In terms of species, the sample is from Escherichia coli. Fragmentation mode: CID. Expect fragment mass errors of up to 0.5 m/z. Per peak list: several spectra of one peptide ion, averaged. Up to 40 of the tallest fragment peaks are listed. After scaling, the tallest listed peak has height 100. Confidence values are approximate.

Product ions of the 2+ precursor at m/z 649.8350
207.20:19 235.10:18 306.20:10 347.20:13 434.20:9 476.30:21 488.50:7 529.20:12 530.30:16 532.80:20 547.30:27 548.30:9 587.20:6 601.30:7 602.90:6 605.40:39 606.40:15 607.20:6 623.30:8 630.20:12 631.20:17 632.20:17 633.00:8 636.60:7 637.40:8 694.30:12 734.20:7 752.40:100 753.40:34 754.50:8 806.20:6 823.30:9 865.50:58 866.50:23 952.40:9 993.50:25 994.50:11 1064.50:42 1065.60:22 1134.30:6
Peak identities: y3 = 347.20, y4 = 476.30, y5 = 605.40, y6 = 752.40, y7 = 865.50, y8 = 993.50, y9 = 1064.50, y9^2 = 532.80, b2 = 235.10, b3 = 306.20, b4 = 434.20, b5 = 547.30, b6 = 694.30, b7 = 823.30, b8 = 952.40, y5-18 = 587.20, y8-18^2 = 488.50, b5-18 = 529.20, b5-17 = 530.30, a2 = 207.20, b5+i = 548.30, y5+i = 606.40, y6+i = 753.40, y7+i = 866.50, y8+i = 994.50, y9+i = 1065.60
Rank 1: SFAQLFEESLK
Conf.: very high
Modifications: none | Formula: C60H91N13O19 | Calculated monoisotopic mass: 1297.6554 Da | Explained intensity: 83% | Bonds covered: 7 of 10 | Protein match: Small ribosomal subunit protein bS1 (rpsA, P0AG67) | Species: Escherichia coli